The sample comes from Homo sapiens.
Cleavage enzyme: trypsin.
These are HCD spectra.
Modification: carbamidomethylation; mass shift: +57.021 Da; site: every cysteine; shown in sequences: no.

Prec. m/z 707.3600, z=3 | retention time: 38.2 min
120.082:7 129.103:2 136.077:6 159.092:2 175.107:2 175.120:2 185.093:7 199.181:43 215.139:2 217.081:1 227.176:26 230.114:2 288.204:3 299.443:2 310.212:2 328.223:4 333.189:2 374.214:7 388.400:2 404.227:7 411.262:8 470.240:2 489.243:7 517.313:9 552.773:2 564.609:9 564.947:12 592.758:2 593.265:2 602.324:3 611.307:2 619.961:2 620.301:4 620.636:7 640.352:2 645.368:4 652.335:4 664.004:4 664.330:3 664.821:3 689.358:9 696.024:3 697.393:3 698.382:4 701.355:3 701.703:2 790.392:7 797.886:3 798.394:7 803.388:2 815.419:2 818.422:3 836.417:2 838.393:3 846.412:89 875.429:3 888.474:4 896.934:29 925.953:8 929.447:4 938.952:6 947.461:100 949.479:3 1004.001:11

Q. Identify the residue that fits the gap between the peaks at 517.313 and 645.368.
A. The match is glutamine (Q): gap 128.055, residue mass 128.059.

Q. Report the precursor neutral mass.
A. 2119.058 Da, from (m/z − 1.00728) × 3.

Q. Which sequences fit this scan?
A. LLTTPYERQ(deam)EGWQLAASR (confidence 0.90)

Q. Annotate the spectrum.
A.
imm. Y 136.077
imm. W 159.092
y1 175.120
a2 199.181
int LT 215.139
b2 227.176
int AAS 230.114
b3-H2O 310.212
b3 328.223
y3 333.189
y4 404.227
b4-H2O 411.262
y5 517.313
y6 645.368
precursor-H2O+++ 701.355
y13++ 797.886
b7 818.422
y14++ 846.412
y8 888.474
y15++ 896.934
y16-NH3++ 938.952
y16++ 947.461
y17++ 1004.001

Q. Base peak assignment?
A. mz=947.461; ion=y16++; description=the last 16 residues (TTPYERQEGWQLAASR), charge 2+

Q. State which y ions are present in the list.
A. y1, y3, y4, y5, y6, y8, y13, y14, y15, y16 and y17.